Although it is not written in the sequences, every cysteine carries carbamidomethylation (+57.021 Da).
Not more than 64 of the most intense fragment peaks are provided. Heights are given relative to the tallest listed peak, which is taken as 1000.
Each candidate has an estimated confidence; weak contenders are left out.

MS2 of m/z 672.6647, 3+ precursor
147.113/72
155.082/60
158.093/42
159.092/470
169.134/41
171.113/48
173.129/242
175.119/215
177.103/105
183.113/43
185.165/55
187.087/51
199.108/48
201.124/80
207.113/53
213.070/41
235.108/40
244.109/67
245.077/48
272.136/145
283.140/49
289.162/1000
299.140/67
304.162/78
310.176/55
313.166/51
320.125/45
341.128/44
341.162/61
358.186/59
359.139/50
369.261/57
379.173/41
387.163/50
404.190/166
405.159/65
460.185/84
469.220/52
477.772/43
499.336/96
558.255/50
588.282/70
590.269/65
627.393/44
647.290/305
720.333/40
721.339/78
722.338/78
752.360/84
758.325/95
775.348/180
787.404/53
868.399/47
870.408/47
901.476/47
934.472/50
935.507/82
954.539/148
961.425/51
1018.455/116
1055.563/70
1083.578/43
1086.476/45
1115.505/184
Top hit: ISIKPTCTPGWQGWN(deam)NR
Confidence in the match: near certain, 98%
Modifications: deamidation on N15 | Chemical formula: C89H134N26O26S | Backbone bonds with an ion: 10 of 16 | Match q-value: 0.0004 | Neutral mass: 2014.972 Da | Stretches of unproven order: I1-S2, I3-T8
Marked peaks:
y(1)+ +R: 175.119
y(2)+ +N: 289.162
y(3)+ +N(deam): 404.190
y(4)+ +W: 590.269
y(5)+ +G: 647.290
y(6)+ +Q: 775.348
y(7)+ +W: 961.425
y(8)+ +G: 1018.455
y(9)+ +P: 1115.505
y(9)++: 558.255
b(2)+ +IS: 201.124
b(8)+: 901.476
b(10)+ +PG: 1055.563
y(1)-NH3+: 158.093
y(2)-NH3+: 272.136
y(3)-NH3+: 387.163
y(6)-NH3+: 758.325
b(2)-H2O+: 183.113
a(2)+: 173.129
internal-PG: 155.082
internal-PT-CO: 171.113
internal-PT: 199.108
internal-GW: 244.109
internal-PTC-H2O: 341.128
internal-PGW: 341.162
internal-PTC: 359.139
internal-PTCT: 460.185
internal-PGWQ: 469.220
Imm-W: 159.092

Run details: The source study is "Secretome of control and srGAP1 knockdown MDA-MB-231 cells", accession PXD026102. The sample originates from Homo sapiens. Conditions of this sample: strain: MDA-MB-231; material: conditioned medium (secretome); health: breast cancer; time: 48 h conditioning. Proteolytic enzyme: trypsin. Acquired on Q Exactive HF.